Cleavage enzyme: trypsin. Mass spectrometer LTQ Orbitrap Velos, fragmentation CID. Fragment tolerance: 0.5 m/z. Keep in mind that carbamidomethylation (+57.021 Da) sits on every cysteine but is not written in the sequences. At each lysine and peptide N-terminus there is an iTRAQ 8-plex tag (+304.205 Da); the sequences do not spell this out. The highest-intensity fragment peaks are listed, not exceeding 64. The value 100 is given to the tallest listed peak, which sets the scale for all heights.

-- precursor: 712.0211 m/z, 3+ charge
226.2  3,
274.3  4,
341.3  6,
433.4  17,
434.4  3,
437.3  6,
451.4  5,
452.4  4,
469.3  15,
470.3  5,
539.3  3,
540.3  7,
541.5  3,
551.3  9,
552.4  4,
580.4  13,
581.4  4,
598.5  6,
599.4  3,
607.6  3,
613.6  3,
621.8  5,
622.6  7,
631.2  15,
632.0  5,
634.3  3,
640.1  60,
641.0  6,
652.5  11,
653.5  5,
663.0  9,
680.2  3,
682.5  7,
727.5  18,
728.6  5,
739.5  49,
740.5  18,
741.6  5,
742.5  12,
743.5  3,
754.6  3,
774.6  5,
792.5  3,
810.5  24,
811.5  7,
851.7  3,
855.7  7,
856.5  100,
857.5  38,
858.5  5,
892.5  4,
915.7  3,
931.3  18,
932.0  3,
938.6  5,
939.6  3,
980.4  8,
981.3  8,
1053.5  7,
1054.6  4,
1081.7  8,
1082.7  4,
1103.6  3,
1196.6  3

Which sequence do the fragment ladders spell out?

The neutral mass calculated from the precursor m/z 712.0211 and charge 3+ is 2133.041 Da.

The y series goes from the C-terminus, and its starting value is water plus a proton (19.018):
y2 274.3: +255.3 = possibly R + V (order not shown)
y3 437.3: +163.0 = Y
y4 551.3: +114.0 = N
y5 652.5: +101.2 = T
y6 739.5: +87.0 = S
y7 810.5: +71.0 = A
y8 938.6: +128.1 = Q
y9 1053.5: +114.9 = D
From the last y ion up to MH+: 1080.5 = a gap, left open

b ions, from the N-terminus, starting at a proton (1.007):
b1 433.4: +432.4 = Q with the terminal +304.21
b2 580.4: +147.0 = F
b3 727.5: +147.1 = F
b4 856.5: +129.0 = E
b6 1081.7: +225.2 = possibly P + Q (order not shown)
b7 1196.6: +114.9 = D

Combined: QFFE<gap 225.2>DQASTNY<gap 255.3>. These steps give only the mass of each gap.

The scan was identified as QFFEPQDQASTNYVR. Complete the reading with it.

225.2 Da is PQ, whose residues add up to 225.111.
255.3 Da is VR, whose residues add up to 255.170.
Whole peptide: calculated 2133.043 Da, measured 2133.041.

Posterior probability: 0.99
Explained peaks: 274.3 (y2); 433.4 (b1); 434.4 (b1 isotope); 437.3 (y3); 551.3 (y4); 580.4 (b2); 581.4 (b2 isotope); 631.2 (y11-H2O 2+); 640.1 (y11 2+); 652.5 (y5); 653.5 (y5 isotope); 663.0 (b8 2+); 727.5 (b3); 728.6 (b3 isotope); 739.5 (y6); 740.5 (y6 isotope); 810.5 (y7); 811.5 (y7 isotope); 851.7 (y14 2+); 856.5 (b4); 857.5 (b4 isotope); 931.3 (b13 2+); 938.6 (y8); 939.6 (y8 isotope); 980.4 (b14 2+); 1053.5 (y9); 1054.6 (y9 isotope); 1081.7 (b6); 1082.7 (b6 isotope); 1196.6 (b7)